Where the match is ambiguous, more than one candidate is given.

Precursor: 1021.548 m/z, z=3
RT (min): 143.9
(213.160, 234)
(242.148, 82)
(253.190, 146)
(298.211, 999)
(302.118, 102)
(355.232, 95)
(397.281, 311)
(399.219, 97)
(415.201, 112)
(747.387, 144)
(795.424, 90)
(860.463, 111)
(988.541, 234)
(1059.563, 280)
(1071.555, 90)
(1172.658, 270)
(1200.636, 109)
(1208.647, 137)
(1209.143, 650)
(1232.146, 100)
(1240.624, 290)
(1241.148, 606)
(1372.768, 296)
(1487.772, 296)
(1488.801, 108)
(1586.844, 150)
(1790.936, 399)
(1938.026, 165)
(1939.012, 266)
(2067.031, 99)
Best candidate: AIIVADPGM(ox)LQFGFVDTVLAQLSLRDEK
Chance of being right: 90%
Modifications: oxidation on M9; Elemental formula: C138H224N34O42S; Theoretical neutral mass: 3061.6158 Da; Explained intensity: 63%; Backbone bonds with an ion: 12 of 27; Source protein: Aldehyde-alcohol dehydrogenase (adhE, A0AAX1K2M4); Residues: 491-518; Taxon: Streptococcus mutans; Neutral mass: 3061.622 Da; Stretches of unproven order: A1-I3, A5-D6, P7-Q11, G13-F14, V15-D16, T17-V18, S23-K28
Labelled peaks:
  298.211 b3
  1790.936 y16
  397.281 b4
  1372.768 y12
  1487.772 y27-NH3^2
  1240.624 y22^2
  1059.563 y9
  1172.658 y10
  988.541 y8
  213.160 internal IV
  1938.026 y17
  1586.844 y14
  747.387 y6
  860.463 y7
  1232.146 y22-NH3^2
  399.219 internal IVAD
  242.148 internal LQ

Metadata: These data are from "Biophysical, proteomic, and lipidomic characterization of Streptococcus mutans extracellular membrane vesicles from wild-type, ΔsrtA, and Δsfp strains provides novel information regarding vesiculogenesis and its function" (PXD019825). Organism: Streptococcus mutans serotype C. Cleaved with trypsin. MS/MS acquired on Q Exactive HF.